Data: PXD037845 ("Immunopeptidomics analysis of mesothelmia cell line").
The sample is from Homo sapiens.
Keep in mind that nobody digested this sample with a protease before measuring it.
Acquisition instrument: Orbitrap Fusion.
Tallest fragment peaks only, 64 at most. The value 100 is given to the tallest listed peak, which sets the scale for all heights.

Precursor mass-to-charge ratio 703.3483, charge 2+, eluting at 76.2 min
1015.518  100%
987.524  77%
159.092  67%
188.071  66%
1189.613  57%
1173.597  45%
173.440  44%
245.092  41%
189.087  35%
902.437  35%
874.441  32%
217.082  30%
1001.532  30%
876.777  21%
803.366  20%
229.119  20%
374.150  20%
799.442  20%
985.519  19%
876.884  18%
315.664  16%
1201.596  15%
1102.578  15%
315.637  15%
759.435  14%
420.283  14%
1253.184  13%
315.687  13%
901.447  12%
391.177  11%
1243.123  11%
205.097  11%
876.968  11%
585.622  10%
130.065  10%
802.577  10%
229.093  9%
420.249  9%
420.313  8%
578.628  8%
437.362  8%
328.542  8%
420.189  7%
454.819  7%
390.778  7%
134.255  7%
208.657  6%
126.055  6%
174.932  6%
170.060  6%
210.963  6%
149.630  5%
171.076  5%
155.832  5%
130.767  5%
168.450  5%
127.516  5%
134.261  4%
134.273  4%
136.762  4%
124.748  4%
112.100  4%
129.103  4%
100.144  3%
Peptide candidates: {"SESTNQRVLWW": 0.99}
Modified residues: none
Formula: C63H92N18O19
Calculated mass: 1404.6786 Da
Precursor error: +2.4 ppm
Intensity explained: 51%
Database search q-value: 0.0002
Measured neutral mass: 1404.682 Da
Stretches of unproven order: S1-E2, N5-Q6
Annotated peaks:
* 159.09 = imm W
* 189.09 = a2
* 205.10 = y1
* 217.08 = b2
* 391.18 = y2
* 759.44 = y5
* 803.37 = b7
* 874.44 = a8
* 902.44 = b8
* 987.52 = a9
* 1001.53 = y7
* 1015.52 = b9
* 1102.58 = y8
* 1173.60 = a10
* 1189.61 = y9
* 1201.60 = b10